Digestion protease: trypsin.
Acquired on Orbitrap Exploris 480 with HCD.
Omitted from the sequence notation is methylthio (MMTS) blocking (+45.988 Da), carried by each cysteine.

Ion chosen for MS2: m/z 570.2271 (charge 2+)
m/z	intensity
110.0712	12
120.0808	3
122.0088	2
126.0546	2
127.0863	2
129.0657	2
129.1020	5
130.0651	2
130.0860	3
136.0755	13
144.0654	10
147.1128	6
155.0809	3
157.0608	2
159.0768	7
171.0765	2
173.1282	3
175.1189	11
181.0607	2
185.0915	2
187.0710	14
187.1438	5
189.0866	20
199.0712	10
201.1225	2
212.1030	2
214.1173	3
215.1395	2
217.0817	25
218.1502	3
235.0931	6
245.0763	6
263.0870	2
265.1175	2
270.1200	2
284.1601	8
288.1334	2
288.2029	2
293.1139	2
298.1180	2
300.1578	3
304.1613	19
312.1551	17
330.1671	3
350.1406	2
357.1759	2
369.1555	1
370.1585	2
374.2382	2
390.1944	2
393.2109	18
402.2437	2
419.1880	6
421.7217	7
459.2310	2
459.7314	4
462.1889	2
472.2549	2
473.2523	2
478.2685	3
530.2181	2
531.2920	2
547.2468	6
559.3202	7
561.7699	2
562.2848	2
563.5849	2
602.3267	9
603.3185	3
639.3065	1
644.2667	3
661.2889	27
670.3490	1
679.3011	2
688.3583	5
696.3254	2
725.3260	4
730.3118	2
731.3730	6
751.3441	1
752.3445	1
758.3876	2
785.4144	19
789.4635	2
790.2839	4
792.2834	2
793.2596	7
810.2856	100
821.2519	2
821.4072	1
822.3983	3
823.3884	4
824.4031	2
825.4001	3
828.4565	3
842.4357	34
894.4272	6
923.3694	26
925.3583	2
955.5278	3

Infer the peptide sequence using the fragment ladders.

Neutral precursor mass: 1138.440 Da, from m/z 570.2271 at charge 2+.

y ions: C-terminus first, starting mass water plus a proton (19.018):
y1 175.1189: +156.1011 = R
y2 304.1613: +129.0424 = E
y3 419.1880: +115.0267 = D
y4 547.2468: +128.0588 = Q
y5 661.2889: +114.0421 = N
y6 810.2856: +148.9967 = C(+45.99)
y7 923.3694: +113.0838 = L/I
Gap from the last y ion to MH+: 216.08 = a gap that may be D + T, or E + S (this step gives no order)

b series read N-terminus first; origin at a proton (1.007):
b2 217.0817: +216.0744 = a gap that may be D + T, or E + S (this step gives no order)
b3 330.1671: +113.0854 = L/I

From these steps alone: [216.0744 Da]LCNQDER. Any L could be I.

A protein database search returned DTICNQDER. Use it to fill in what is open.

- DT: calculated 216.075, observed 216.0744
Whole peptide: calculated 1138.438 Da, measured 1138.440.

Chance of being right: 99%
Fragment ions: 175.1189 (y1), 187.1438 (int. TI-28), 189.0866 (a2), 199.0712 (b2-18), 215.1395 (int. TI), 217.0817 (b2), 235.0931 (int. IC-28), 245.0763 (int. DE), 263.0870 (int. IC), 304.1613 (y2), 312.1551 (b3-18), 330.1671 (b3), 419.1880 (y3), 462.1889 (y7^2+), 530.2181 (y4-17), 547.2468 (y4), 644.2667 (y5-17), 661.2889 (y5), 793.2596 (y6-17), 810.2856 (y6), 923.3694 (y7)